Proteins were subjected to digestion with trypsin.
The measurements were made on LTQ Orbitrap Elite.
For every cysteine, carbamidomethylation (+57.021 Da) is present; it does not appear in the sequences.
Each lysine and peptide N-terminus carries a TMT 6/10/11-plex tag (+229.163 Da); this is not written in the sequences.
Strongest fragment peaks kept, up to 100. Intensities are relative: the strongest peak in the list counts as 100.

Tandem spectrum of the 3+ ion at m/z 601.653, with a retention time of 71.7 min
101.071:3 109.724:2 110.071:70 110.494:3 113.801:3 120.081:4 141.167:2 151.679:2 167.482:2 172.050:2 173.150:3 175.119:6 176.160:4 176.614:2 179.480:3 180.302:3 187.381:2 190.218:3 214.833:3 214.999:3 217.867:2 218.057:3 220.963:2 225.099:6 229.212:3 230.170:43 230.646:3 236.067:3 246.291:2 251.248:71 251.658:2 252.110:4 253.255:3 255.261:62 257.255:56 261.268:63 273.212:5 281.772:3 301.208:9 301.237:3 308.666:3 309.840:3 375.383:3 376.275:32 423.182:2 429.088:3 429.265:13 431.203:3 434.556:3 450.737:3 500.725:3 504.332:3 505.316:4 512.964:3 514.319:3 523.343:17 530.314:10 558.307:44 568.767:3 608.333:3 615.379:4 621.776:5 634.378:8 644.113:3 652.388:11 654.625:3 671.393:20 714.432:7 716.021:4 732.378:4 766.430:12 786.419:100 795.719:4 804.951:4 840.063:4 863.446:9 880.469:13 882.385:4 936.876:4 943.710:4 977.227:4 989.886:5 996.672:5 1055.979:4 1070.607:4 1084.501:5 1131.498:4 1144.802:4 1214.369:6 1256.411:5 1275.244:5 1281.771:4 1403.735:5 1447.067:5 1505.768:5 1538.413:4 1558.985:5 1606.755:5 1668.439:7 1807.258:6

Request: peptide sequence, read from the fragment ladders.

The precursor appears at m/z 601.653 with charge 3+; its neutral mass is 1801.937 Da.

y series | from C-terminus | start H2O + H+ (19.018):
y1 376.275: +357.257 = K(+229.16)
y2 523.343: +147.068 = F
y3 652.388: +129.045 = E
y4 766.430: +114.042 = N
y5 880.469: +114.039 = N
MH+ minus the last y ion: 922.48 = an open gap

b ladder (N-terminus first), start = proton (1.007):
b1 301.208: +300.201 = A with the terminal +229.16
b2 429.265: +128.057 = Q
b3 558.307: +129.042 = E
b4 671.393: +113.086 = L/I
b5 786.419: +115.026 = D

From b 786.419, y 880.469 and the neutral mass: 137.06 = H

The matched peptide is AQEIDHNNEFK, calculated mass 1801.936 Da. The ladders do not distinguish L from I.

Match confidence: almost certain, 99%
Marked peaks:
786.419	b5
110.071	H immonium
558.307	b3
230.170	intact tag
376.275	y1
671.393	b4
523.343	y2
429.265	b2
880.469	y5
766.430	y4
652.388	y3
530.314	a3
301.208	b1
863.446	y5-NH3
634.378	y3-H2O
273.212	a1
120.081	F immonium
101.071	Q immonium